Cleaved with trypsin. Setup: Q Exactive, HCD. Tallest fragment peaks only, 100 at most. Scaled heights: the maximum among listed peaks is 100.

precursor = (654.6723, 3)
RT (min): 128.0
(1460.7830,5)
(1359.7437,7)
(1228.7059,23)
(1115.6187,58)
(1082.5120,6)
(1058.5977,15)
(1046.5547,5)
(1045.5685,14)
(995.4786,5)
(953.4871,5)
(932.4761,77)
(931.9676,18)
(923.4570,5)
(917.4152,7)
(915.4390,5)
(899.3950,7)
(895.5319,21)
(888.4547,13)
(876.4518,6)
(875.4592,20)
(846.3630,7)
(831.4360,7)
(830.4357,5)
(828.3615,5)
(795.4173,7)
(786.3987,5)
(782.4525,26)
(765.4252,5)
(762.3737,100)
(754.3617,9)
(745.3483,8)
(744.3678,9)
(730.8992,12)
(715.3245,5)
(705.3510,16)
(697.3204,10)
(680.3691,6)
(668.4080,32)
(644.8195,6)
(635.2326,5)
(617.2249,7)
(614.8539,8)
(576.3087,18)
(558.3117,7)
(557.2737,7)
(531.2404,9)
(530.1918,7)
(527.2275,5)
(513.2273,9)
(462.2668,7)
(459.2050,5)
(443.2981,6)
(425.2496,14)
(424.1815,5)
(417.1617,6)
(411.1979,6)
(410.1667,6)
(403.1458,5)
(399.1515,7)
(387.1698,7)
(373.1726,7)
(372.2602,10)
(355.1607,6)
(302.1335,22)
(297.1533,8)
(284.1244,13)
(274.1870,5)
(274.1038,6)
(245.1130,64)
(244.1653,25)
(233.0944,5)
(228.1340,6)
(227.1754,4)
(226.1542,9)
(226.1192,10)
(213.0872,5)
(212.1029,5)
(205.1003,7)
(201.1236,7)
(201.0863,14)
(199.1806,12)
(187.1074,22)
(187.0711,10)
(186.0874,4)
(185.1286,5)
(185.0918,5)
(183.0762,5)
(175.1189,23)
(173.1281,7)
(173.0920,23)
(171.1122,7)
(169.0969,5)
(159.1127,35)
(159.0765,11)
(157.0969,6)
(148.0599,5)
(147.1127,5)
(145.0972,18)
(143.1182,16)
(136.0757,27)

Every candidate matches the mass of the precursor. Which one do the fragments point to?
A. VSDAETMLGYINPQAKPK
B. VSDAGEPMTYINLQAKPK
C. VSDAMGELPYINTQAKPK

VSDAETMLGYINPQAKPK, candidate A.

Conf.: high
Labelled peaks: y10 = 1115.6187, a2 = 159.1127, y6 = 668.4080, immonium Y = 136.0757, y7 = 782.4525, y2 = 244.1653, y11 = 1228.7059, b3 = 302.1335, b2 = 187.1074, y8 = 895.5319, y17^2+ = 931.9676, y9 = 1058.5977, internal PQAK = 425.2496, b3-18 = 284.1244, y16^2+ = 888.4547, y13^2+ = 730.8992, y3 = 372.2602, y2-18 = 226.1542, internal PQA = 297.1533, y11^2+ = 614.8539, b4 = 373.1726, y14^2+ = 795.4173, y12 = 1359.7437, y10^2+ = 558.3117, internal DAET = 417.1617, b4-18 = 355.1607, y12^2+ = 680.3691, internal SDA = 274.1038, internal NPQA = 411.1979, y4 = 443.2981, y7-17 = 765.4252, y13 = 1460.7830, y17-17^2+ = 923.4570, y1 = 147.1127, internal SDAE = 403.1458, b2-18 = 169.0969